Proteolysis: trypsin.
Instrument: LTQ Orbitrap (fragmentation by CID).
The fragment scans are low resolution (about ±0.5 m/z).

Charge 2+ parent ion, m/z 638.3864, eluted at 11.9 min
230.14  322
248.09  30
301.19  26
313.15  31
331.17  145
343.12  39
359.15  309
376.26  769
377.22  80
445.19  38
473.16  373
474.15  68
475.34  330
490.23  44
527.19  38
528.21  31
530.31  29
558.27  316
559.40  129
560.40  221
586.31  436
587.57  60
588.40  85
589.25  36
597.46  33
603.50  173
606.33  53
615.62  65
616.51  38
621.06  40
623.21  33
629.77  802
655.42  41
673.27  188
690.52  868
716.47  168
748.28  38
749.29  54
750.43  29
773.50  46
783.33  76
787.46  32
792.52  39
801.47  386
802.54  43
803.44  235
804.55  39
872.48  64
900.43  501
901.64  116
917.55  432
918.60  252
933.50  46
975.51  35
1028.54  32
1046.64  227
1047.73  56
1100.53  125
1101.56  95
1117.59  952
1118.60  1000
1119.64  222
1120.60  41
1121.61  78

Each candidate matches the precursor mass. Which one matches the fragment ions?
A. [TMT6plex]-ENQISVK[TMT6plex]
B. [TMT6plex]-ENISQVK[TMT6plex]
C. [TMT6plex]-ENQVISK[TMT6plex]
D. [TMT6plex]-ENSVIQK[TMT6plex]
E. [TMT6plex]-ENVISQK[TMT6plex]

Answer: B ([TMT6plex]-ENISQVK[TMT6plex]). Tally of matched b and y ions: 8 for A, 12 for B, 6 for C, 8 for D and 6 for E.

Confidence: secure, 98%
Peak annotations:
690.52,y_4
629.77,precursor-H2O^2+
376.26,y_1
900.43,b_6
586.31,b_3
917.55,y_6
801.47,b_5
473.16,b_2
475.34,y_2
558.27,a_3
359.15,b_1
918.60,y_6 iso1
803.44,y_5
673.27,b_4
603.50,y_3
331.17,a_1
377.22,y_1 iso1
783.33,b_5-H2O
474.15,b_2 iso1
872.48,a_6
773.50,a_5
802.54,b_5 iso1
655.42,b_4-H2O
804.55,y_5 iso1
445.19,a_2